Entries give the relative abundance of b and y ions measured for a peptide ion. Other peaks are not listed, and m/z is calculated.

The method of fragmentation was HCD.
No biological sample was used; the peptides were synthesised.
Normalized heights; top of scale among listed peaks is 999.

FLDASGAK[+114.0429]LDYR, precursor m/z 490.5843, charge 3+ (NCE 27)
175.119	70	y1
261.160	290	b2
338.182	999	y2
376.187	110	b3
404.719	170	y5²⁺
440.238	100	y6²⁺
447.224	30	b4
453.209	380	y3
468.749	160	y7²⁺
512.265	509	y8²⁺
534.256	20	b5
547.783	230	y9²⁺
566.293	609	y4
591.277	20	b6
605.297	869	y10²⁺
661.839	310	y11²⁺
808.431	260	y5
879.468	110	y6
904.452	30	b8
936.490	240	y7
1023.522	160	y8
1094.559	30	y9

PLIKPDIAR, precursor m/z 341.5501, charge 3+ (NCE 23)
175.119	20	y1
211.144	140	b2
246.156	70	y2
275.192	10	b5²⁺
286.164	150	y5²⁺
324.228	20	b3
332.705	80	b6²⁺
350.211	340	y6²⁺
359.240	150	y3
406.753	290	y7²⁺
452.323	20	b4
463.295	809	y8²⁺
474.267	80	y4
571.320	999	y5
699.415	170	y6
812.499	10	y7

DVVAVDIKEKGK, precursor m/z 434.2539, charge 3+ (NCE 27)
147.113	10	y1
204.134	30	y2
215.103	230	b2
314.171	30	b3
332.229	20	y3
351.729	70	y6²⁺
385.208	40	b4
409.243	50	y7²⁺
458.777	180	y8²⁺
461.272	30	y4
494.295	440	y9²⁺
543.830	999	y10²⁺
589.367	50	y5
702.451	30	y6
817.478	80	y7
916.546	40	y8

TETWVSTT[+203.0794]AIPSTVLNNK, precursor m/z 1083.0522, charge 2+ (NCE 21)
261.156	20	y2
375.199	50	y3
488.283	80	y4
518.225	40	b4
587.351	20	y5
617.293	150	b5
704.325	30	b6
805.373	30	b7
872.484	999	y8
985.568	220	y9
1056.605	150	y10
1293.621	20	b10
1548.812	30	y13

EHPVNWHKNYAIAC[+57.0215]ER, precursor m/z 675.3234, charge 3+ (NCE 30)
175.119	40	y1
267.109	460	b2
463.230	10	b4
464.192	10	y3
535.229	70	y4
562.779	60	y9²⁺
631.309	40	y10²⁺
648.313	80	y5
719.350	90	y6
724.349	30	y11²⁺
781.370	100	y12²⁺
830.904	50	y13²⁺
879.431	999	y14²⁺
882.414	80	y7
996.457	160	y8
1124.552	70	y9
1261.611	40	y10

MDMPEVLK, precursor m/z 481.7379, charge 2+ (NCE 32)
147.113	170	y1
247.075	739	b2
260.197	160	y2
293.184	50	y5²⁺
358.704	20	y6²⁺
359.265	200	y3
378.115	30	b3
585.361	999	y5
716.401	470	y6
831.428	599	y7

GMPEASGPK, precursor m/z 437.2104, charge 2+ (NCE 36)
147.113	80	y1
189.069	70	b2
244.166	310	y2
301.187	370	y3
343.179	759	y7²⁺
388.219	390	y4
459.256	829	y5
588.299	999	y6
685.352	979	y7

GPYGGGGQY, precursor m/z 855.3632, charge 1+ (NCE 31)
155.081	999	b2
182.081	130	y1
310.140	380	y2
318.145	599	b3
367.161	160	y3
375.166	809	b4
424.183	160	y4
432.188	619	b5
481.204	190	y5
489.209	699	b6
538.226	709	y6
546.231	579	b7
674.289	639	b8
701.289	170	y7
798.342	360	y8

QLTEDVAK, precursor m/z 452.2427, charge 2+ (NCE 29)
147.113	400	y1
218.150	450	y2
242.150	70	b2
317.218	300	y3
331.671	200	y6²⁺
432.245	470	y4
561.288	410	y5
662.336	999	y6
757.373	30	b7
775.420	100	y7

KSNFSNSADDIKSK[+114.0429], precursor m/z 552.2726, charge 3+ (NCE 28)
131.081	30	y1²⁺
216.134	40	b2
261.156	70	y1
295.187	50	y4²⁺
330.177	40	b3
339.664	30	b6²⁺
348.188	170	y2
352.701	30	y5²⁺
383.180	360	b7²⁺
418.698	70	b8²⁺
445.733	50	y7²⁺
476.212	50	b9²⁺
476.283	440	y3
477.246	100	b4
489.249	30	y8²⁺
533.725	40	b10²⁺
546.270	100	y9²⁺
564.278	160	b5
589.367	310	y4
678.321	330	b6
697.831	60	b13²⁺
704.394	390	y5
765.353	609	b7
819.421	999	y6
836.390	170	b8
890.458	200	y7
951.417	110	b9
977.490	60	y8
1066.444	270	b10
1179.528	80	b11

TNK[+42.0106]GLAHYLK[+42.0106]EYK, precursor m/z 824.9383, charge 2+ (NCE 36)
147.113	639	y1
216.098	180	b2
310.176	999	y2
386.203	450	b3
439.219	320	y3
443.225	270	b4
511.769	100	y7²⁺
609.324	689	y4
627.346	110	b6
722.408	440	y5
764.405	320	b7
885.472	649	y6
927.468	300	b8
1022.531	599	y7
1040.552	300	b9
1093.568	480	y8
1206.652	120	y9
1210.658	110	b10
1263.673	509	y10

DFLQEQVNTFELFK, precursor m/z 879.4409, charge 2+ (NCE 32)
147.113	210	y1
263.103	999	b2
294.181	290	y2
376.187	270	b3
407.265	230	y3
504.245	80	b4
536.308	150	y4
633.288	80	b5
683.376	250	y5
784.424	130	y6
898.467	420	y7
997.535	300	y8
1125.594	250	y9
1254.636	400	y10
1382.695	180	y11
1495.779	40	y12

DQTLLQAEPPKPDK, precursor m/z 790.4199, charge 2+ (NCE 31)
147.113	80	y1
244.093	330	b2
262.140	40	y2
345.140	350	b3
359.193	270	y3
458.225	140	b4
487.287	20	y4
561.811	10	y10²⁺
571.309	90	b5
584.340	60	y5
618.353	20	y11²⁺
668.877	40	y12²⁺
681.393	999	y6
699.367	30	b6
770.404	50	b7
810.436	70	y7
881.473	270	y8
899.447	30	b8
1009.531	230	y9
1122.615	300	y10
1235.699	90	y11
1336.747	70	y12

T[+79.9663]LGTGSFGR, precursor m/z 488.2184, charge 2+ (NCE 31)
175.119	90	y1
232.140	20	y2
295.105	20	b2
312.659	20	y6²⁺
379.209	50	y3
466.241	80	y4
523.262	260	y5
624.310	999	y6
681.331	779	y7
794.416	250	y8